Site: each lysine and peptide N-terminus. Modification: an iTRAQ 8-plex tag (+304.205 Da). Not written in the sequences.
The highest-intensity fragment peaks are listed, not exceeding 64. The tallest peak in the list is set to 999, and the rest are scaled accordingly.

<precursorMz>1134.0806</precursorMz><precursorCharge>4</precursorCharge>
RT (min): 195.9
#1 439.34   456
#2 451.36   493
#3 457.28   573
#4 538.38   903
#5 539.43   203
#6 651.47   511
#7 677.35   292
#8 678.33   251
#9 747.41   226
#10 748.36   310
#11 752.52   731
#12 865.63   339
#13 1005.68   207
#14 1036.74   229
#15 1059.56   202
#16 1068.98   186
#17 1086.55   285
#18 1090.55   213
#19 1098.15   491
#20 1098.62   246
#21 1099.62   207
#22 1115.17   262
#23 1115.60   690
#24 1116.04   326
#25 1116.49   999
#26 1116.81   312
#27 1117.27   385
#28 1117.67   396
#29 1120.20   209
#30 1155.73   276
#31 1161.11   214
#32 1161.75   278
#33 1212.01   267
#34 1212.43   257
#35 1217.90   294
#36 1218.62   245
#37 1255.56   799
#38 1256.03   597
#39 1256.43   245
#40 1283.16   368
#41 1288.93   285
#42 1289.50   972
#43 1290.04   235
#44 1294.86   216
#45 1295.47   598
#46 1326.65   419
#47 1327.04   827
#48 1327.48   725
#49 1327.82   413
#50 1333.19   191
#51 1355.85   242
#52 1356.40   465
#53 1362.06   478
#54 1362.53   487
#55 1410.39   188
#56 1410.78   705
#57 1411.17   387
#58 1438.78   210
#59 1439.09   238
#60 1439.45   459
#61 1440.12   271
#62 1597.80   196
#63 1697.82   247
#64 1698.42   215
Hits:
1. VDNALQSGNSQESVTEQDSKDSTYSLSSTLTLSK as its M+1 isotope | 15%
2. VDN(deam)ALQSGNSQESVTEQDSKDSTYSLSSTLTLSK | 15%
3. VDNALQ(deam)SGNSQESVTEQDSKDSTYSLSSTLTLSK | 10%
4. VDNALQSGN(deam)SQESVTEQDSKDSTYSLSSTLTLSK | 5%
Assignments (top candidate):
451.36  y1+
538.38  y2+
651.47  y3+
752.52  y4+
865.63  y5+
1120.20  y15++
1036.74  y7-NH3+
1212.43  y17-H2O++
539.43  y2+ M+1

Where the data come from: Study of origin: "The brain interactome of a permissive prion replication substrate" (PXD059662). The origin of the sample is Mus musculus. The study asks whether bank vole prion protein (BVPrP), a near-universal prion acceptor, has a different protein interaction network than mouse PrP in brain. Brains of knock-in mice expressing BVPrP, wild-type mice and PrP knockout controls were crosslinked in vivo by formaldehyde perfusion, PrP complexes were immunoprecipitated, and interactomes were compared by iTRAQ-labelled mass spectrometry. Transcardiac 2% formaldehyde perfusion crosslinking; brain lysate immunoprecipitation with anti-PrP Fab (HuM-D18) beads; acid elution, TCEP reduction, 4-vinylpyridine alkylation, trypsin digestion, iTRAQ 8-plex labelling, C18 cleanup; LC-MS/MS on Orbitrap Fusion. Sample conditions: material: brain; treatment: in vivo formaldehyde crosslinking (transcardiac perfusion); extract: anti-PrP immunoprecipitation eluate (HuM-D18 Fab), tryptic peptides. enzyme=trypsin. Mass spectrometer: Orbitrap Fusion. Fragmentation method: CID. Low-resolution MS/MS; allow 0.5 m/z on fragment masses.